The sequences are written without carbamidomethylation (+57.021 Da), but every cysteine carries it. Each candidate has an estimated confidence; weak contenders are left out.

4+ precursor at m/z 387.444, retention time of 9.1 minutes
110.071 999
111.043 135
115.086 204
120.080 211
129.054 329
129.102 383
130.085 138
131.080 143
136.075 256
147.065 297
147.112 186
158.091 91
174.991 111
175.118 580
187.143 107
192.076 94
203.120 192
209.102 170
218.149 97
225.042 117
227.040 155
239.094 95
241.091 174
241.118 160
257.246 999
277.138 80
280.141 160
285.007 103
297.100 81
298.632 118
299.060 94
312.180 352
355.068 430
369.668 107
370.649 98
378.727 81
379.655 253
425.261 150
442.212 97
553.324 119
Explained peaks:
y1 +R: 175.118
y2 +H: 312.180
y3 +L: 425.261
y4 +Q: 553.324
b3 +AAH: 280.141
b7(2+): 369.668
y1-NH3: 158.091
a2: 115.086
imm(H): 110.071
imm(Y): 136.075
First choice: AAHAYHSAGQQLHR, 90%
Modified residues: none; Formula: C66H99N25O19; Calculated monoisotopic mass: 1545.7549 Da; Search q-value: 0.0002; Measured neutral mass: 1545.747 Da; Order taken from the database: A1-H3, A4-S7, A8-Q10

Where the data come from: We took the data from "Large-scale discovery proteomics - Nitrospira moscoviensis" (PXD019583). Sample source (organism): Nitrospira moscoviensis. The sample: run type: fraction series; strain: M-1; genome: NZ_CP011801.1; material: cells; medium: NOB mineral salts medium with nitrite; setting: membrane bioreactor, steady state; extract: soluble protein fraction, high pH reversed-phase fractionated; fraction: high pH fraction 3. Protease used: trypsin. Data acquired on Q Exactive.